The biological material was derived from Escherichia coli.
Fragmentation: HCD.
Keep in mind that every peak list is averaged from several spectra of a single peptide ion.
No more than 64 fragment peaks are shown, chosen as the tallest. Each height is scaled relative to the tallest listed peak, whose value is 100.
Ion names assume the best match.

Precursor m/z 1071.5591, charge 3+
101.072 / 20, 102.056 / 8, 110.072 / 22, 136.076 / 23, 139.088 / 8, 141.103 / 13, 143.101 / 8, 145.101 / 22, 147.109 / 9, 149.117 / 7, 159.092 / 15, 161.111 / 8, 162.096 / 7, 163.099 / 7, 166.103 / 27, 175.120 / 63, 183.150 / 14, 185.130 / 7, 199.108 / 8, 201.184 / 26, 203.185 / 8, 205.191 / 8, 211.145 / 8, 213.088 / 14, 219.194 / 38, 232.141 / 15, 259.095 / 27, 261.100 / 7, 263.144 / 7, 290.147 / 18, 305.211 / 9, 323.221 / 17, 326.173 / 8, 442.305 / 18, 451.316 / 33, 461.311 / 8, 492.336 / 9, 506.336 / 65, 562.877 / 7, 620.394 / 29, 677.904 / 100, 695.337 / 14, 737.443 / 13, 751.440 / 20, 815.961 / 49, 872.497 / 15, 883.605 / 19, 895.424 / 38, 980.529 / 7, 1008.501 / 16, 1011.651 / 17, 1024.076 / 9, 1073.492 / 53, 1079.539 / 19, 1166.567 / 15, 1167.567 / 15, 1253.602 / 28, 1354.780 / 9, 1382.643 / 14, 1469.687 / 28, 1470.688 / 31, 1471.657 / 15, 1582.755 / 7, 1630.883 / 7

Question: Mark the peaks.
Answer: 175.12 (y1) | 290.15 (y2) | 695.34 (y5) | 895.42 (y7) | 1008.50 (y8) | 1079.54 (y9) | 1166.57 (y10) | 1253.60 (y11) | 1382.64 (y12) | 1469.69 (y13) | 1582.76 (y14) | 461.31 (b1) | 883.61 (b5) | 442.31 (b5++) | 1011.65 (b6) | 506.34 (b6++) | 562.88 (b7++) | 620.39 (b8++) | 1354.78 (b9) | 677.90 (b9++) | 751.44 (b10++) | 1630.88 (b11) | 815.96 (b11++) | 872.50 (b12++) | 980.53 (b14++) | 1024.08 (b15++) | 183.15 (internal PL-CO) | 185.13 (internal AI) | 211.15 (internal PL) | 101.07 (imm Q) | 102.06 (imm E) | 136.08 (imm Y) | 305.21 (whole tag) | 1167.57 (y10 13C) | 1470.69 (y13 13C)

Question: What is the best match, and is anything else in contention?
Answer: [iTRAQ8plex]-RVPLLQIDDFELSESSAIAEYLEDR - 99%